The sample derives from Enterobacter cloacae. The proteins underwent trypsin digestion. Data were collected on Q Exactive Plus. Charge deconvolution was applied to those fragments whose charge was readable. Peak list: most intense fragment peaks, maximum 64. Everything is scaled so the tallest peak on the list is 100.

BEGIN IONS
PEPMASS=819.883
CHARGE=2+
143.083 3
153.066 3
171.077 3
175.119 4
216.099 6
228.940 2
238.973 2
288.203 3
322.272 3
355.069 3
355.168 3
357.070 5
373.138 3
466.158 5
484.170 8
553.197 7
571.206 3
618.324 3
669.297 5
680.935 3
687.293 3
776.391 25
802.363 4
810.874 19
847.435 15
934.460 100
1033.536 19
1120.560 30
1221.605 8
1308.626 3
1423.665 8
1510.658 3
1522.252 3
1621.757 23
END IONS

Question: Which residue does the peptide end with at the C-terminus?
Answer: Arginine (R)

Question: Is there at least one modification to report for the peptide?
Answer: None to report.

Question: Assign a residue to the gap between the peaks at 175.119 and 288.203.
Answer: The residue matching the gap of 113.084 is leucine or isoleucine (L/I), residue mass 113.084.

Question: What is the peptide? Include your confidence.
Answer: QSDSTSVSAGTSNELR
Estimated probability: 99%

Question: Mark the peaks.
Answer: 175.119 -> y1, 216.099 -> b2, 288.203 -> y2, 618.324 -> y5, 687.293 -> b7-H2O, 776.391 -> y7, 810.874 -> p-H2O++, 847.435 -> y8, 934.460 -> y9, 1033.536 -> y10, 1120.560 -> y11, 1221.605 -> y12, 1308.626 -> y13, 1423.665 -> y14